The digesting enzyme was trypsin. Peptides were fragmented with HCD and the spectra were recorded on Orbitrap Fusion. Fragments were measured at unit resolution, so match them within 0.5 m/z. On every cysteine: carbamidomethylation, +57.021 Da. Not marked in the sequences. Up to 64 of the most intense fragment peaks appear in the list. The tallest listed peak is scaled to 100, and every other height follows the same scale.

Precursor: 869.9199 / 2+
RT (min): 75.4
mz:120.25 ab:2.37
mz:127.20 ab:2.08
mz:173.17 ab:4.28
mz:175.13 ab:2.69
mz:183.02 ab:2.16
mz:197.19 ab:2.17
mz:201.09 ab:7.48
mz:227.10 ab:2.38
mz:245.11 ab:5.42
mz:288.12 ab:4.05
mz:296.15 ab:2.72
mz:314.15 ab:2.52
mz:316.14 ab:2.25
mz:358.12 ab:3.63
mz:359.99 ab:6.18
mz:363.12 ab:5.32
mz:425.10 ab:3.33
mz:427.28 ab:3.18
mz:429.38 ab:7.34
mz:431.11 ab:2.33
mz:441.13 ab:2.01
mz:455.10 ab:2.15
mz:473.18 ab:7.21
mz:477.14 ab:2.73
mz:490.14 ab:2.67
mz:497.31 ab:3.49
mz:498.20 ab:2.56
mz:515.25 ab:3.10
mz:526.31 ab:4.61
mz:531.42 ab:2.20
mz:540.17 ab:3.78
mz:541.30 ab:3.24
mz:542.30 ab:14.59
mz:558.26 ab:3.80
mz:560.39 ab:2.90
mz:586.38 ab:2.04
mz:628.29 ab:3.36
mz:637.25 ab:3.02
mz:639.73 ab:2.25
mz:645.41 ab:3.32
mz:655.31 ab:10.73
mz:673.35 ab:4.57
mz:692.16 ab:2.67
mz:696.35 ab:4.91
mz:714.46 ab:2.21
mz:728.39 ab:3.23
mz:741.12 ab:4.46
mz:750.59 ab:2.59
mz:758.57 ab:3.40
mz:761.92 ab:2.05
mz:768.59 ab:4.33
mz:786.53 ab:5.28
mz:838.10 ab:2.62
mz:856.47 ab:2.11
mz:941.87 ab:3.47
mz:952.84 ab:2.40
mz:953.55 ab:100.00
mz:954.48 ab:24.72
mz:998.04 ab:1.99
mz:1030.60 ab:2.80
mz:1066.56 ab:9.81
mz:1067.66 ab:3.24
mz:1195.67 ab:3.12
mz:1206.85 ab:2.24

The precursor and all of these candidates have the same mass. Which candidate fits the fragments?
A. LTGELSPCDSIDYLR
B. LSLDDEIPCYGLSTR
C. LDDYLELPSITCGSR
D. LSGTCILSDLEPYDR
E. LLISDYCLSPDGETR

Option B.

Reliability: secure
Marked peaks: a2 = 173.17; y1 = 175.13; b2-H2O = 183.02; b2 = 201.09; b3-H2O = 296.15; b3 = 314.15; y3 = 363.12; b4 = 429.38; y5-H2O = 515.25; b5-H2O = 526.31; a6 = 645.41; b6-H2O = 655.31; b6 = 673.35; y6 = 696.35; b7 = 786.53; y7 = 856.47; y8 = 953.55; y8 13C = 954.48; y9 = 1066.56; y9 13C = 1067.66; y10 = 1195.67